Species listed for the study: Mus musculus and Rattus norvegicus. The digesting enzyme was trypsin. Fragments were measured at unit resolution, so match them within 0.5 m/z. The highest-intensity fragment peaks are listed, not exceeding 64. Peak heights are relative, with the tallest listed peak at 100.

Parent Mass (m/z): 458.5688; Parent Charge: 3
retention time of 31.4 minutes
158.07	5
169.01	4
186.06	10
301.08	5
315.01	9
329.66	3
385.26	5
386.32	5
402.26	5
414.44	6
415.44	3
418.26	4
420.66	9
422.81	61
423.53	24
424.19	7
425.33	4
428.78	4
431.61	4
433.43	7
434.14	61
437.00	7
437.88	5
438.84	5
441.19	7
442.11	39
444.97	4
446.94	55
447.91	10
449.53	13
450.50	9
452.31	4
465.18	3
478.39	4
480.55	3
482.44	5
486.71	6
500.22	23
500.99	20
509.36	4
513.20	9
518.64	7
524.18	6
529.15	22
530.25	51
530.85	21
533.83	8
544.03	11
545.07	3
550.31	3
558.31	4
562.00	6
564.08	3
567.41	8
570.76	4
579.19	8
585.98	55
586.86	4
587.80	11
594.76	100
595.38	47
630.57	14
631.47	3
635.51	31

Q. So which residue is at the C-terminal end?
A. R (arginine).

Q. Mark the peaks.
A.
mz,ion
385.26,y3
422.81,y7(2+)
594.76,y10(2+)
630.57,y11(2+)
420.66,y11(3+)
186.06,b2
315.01,b3
402.26,b4
446.94,b8(2+)
544.03,b10(2+)
513.20,b5-NH3
530.25,b5 or y9(2+)

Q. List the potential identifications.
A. NAESQPHQPPLR, very strong

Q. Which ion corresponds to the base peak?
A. m/z: 594.76 | Ion: y10(2+) | Description: the last 10 residues (ESQPHQPPLR), charge 2+

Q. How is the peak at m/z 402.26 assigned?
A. What appears at m/z 402.26 is b4, namely the first 4 residues (NAES), charge 1+.

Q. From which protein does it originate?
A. Rim1delta83-105 (rim1, Q6BCW5, Mus musculus), residues 72 to 83; the same sequence is also encoded elsewhere (other genes: 1).

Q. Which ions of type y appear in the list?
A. y3, y7, y10 and y11.